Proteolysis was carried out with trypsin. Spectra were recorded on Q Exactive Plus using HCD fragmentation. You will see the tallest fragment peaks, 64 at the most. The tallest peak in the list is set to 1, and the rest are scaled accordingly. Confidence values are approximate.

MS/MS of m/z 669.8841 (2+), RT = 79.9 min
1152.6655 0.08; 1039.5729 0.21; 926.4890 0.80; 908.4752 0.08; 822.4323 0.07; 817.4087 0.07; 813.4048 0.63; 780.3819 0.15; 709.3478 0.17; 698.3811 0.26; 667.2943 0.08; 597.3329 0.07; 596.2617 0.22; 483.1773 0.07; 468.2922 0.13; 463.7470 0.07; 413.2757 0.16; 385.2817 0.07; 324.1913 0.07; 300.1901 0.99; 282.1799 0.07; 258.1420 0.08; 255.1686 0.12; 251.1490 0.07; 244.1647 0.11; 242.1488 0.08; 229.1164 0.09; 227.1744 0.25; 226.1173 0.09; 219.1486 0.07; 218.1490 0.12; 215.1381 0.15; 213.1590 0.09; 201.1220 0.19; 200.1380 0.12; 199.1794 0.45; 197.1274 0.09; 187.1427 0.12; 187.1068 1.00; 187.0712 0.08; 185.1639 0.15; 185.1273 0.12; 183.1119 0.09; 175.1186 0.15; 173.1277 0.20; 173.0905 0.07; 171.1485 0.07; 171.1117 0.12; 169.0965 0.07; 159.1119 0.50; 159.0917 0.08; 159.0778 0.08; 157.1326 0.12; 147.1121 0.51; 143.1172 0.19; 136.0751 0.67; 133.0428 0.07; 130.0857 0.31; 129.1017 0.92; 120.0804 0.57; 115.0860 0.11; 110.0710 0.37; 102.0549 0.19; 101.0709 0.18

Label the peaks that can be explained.
y1 147.1121
y2 218.1490
y4 468.2922
y5 597.3329
y6 698.3811
y7 813.4048
y8 926.4890
y8^2 463.7470
y9 1039.5729
y10 1152.6655
b2 187.1068
b3 300.1901
b4 413.2757
y1-H2O 129.1017
y1-NH3 130.0857
y2-H2O 200.1380
y2-NH3 201.1220
y8-H2O 908.4752
b2-H2O 169.0965
b3-H2O 282.1799
a2 159.1119
a4 385.2817
int LA-CO 157.1326
int LA 185.1273
int VL-CO 185.1639
int LI-CO 199.1794
int VL 213.1590
int LI 227.1744
int ID 229.1164
int HL 251.1490
int DTEH 483.1773
immonium E 102.0549
immonium H 110.0710

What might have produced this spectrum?
SVLIIDTEHLAK (confidence 0.99)

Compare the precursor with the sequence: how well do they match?
theoretical_mz=669.8850; error=-1.4 ppm.

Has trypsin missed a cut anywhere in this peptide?
There are none.